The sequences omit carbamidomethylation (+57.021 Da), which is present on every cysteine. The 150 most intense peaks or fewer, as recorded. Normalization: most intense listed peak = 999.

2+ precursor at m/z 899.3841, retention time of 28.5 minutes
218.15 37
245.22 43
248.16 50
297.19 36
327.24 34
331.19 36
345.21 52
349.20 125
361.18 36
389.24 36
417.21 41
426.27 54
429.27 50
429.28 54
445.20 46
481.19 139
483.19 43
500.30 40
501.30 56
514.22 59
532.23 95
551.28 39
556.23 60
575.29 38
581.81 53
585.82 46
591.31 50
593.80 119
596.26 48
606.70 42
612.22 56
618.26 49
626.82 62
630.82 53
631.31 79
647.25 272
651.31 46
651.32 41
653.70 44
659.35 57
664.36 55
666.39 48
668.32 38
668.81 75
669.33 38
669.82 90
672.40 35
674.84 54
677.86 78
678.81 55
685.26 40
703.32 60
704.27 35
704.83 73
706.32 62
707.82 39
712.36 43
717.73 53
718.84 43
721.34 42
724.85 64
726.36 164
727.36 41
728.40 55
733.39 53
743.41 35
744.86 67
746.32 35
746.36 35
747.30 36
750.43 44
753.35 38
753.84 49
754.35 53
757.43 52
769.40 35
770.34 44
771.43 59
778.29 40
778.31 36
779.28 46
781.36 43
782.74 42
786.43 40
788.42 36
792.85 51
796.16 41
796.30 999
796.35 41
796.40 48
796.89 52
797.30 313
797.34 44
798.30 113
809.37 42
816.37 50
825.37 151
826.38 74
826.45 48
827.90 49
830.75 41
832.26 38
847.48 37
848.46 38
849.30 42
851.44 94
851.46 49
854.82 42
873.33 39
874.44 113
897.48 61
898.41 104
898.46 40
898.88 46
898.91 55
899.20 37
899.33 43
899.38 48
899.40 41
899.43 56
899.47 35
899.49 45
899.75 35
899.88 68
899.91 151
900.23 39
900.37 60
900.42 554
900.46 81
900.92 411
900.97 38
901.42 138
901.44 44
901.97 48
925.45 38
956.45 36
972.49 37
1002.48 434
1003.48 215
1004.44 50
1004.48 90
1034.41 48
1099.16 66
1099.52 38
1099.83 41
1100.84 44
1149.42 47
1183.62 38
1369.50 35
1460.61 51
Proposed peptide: DVTLAKDMQPSMESDM (90%)
Mods: none | Molecular formula: C72H120N18O29S3 | Precursor error: -5.2 ppm | Cleavages seen: 8 of 15 | Protein match: Microtubule-associated protein 4 (MAP4, P27816) | Species: Homo sapiens | Peptide ends: one end was not made by the enzyme | Order taken from the database: D1-L4, K6-D7, E13-M16
Ions assigned: [(481.19, "y4"), (612.22, "y5"), (796.30, "y7"), (1369.50, "y12"), (429.28, "b4"), (500.30, "b5"), (743.41, "b7"), (874.44, "b8"), (1002.48, "b9"), (1099.52, "b10"), (593.80, "b11²⁺"), (726.36, "b7-NH3"), (727.36, "b7-NH3 iso1"), (1003.48, "b9 iso1")]

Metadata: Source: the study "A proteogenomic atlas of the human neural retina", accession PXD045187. Derived from Homo sapiens. Sample details: material: neural retina; clinical group: healthy (no visual impairment). The proteins were cleaved with chymotrypsin. The data come from timsTOF Pro 2. Low-resolution MS/MS; allow 0.5 m/z on fragment masses.